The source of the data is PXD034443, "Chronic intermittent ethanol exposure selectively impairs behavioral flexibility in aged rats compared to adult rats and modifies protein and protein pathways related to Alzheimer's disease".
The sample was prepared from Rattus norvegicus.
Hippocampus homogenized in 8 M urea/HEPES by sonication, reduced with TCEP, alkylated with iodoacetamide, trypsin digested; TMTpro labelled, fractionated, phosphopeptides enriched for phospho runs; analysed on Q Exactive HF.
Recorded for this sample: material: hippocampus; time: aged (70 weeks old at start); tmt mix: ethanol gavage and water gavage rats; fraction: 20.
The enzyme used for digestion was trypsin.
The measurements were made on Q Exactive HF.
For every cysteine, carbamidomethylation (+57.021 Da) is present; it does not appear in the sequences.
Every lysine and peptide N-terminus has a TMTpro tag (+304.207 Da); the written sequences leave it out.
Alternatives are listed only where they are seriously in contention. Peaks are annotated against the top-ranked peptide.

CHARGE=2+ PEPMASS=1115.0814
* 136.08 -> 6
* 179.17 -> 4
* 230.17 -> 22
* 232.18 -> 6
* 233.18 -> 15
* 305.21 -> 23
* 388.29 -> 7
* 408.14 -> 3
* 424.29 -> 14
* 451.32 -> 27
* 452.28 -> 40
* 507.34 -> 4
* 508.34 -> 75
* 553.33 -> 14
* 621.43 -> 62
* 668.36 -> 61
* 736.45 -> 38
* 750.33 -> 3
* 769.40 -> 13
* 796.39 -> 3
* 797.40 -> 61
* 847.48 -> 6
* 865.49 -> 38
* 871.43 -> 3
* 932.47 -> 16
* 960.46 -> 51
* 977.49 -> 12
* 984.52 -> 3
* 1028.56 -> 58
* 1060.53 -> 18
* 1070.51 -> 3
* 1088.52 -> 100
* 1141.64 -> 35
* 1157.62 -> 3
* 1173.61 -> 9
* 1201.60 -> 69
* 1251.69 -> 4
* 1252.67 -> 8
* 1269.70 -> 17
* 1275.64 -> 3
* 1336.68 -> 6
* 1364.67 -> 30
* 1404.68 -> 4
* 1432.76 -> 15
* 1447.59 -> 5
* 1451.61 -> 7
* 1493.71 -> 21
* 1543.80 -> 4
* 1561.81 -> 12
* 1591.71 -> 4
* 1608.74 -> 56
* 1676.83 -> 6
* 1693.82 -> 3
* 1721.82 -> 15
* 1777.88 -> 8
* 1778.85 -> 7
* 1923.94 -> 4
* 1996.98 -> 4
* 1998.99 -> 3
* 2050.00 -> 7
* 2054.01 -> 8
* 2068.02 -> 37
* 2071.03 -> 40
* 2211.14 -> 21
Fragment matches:
136.08	imm(Y)
305.21	cleaved tag
408.14	int. DEY
424.29	a1
451.32	y1
452.28	b1
508.34	y2
553.33	b2
621.43	y3
668.36	b3
736.45	y4
769.40	a4
797.40	b4
847.48	y5-H2O
865.49	y5
932.47	a5
960.46	b5
1028.56	y6
1060.53	a6
1070.51	b6-H2O
1088.52	b6
1141.64	y7
1173.61	a7
1201.60	b7
1251.69	y8-H2O
1252.67	y8-NH3
1269.70	y8
1336.68	a8
1364.67	b8
1432.76	y9
1493.71	b9
1543.80	y10-H2O
1561.81	y10
1591.71	b10-NH3
1608.74	b10
1676.83	y11
1693.82	a11
1721.82	b11
1777.88	y12
1778.85	b12
Candidate peptides:
1. FTDEYQLYEDIGK: 0.99
PTMs: only the fixed ones
Molecular formula: C90[13C]14H155N17[15N]4O32
Theoretical neutral mass: 2228.1498 Da
Precursor mass error: -0.7 ppm
Explained intensity: 82%
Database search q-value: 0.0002
Protein match: Calcium/calmodulin-dependent protein kinase type II subunit beta (Camk2b, P08413)
Position in protein: 10-22